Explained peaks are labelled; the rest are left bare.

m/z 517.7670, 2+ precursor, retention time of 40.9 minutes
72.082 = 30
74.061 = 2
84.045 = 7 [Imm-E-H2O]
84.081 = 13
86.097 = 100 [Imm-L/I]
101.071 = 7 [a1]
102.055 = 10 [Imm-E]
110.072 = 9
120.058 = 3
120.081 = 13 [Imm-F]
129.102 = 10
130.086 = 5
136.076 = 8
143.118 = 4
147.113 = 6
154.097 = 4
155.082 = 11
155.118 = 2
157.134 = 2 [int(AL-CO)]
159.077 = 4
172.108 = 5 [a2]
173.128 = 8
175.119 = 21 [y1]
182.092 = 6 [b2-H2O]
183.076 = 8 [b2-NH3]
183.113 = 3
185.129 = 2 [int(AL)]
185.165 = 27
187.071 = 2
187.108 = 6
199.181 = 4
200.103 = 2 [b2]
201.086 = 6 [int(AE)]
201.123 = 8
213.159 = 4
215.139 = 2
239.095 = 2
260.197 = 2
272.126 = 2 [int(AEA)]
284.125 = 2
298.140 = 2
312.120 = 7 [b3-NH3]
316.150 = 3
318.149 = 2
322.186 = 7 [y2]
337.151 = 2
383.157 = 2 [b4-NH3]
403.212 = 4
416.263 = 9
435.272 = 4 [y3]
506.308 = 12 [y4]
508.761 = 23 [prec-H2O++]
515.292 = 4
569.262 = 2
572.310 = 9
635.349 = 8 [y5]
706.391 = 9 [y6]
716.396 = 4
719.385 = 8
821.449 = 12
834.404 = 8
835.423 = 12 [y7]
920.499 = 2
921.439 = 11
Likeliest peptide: QAEAEALFR
Probability correct: 0.99
Mods: none
Molecular formula: C45H71N13O15
Monoisotopic mass: 1033.5193 Da
Error: +0.2 ppm
Cleavages seen: 7 of 8
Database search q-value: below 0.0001
Neutral mass: 1033.519 Da

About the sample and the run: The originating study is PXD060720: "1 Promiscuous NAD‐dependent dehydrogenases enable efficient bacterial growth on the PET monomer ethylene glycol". Material from Paracoccus denitrificans SD1 was analysed. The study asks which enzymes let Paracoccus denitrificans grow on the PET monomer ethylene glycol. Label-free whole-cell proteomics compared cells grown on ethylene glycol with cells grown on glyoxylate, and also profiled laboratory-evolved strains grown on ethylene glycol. Conditions of this sample: material: cells. The proteins were cleaved with trypsin. The instrument in this experiment was Orbitrap Exploris 480; ions were fragmented by HCD.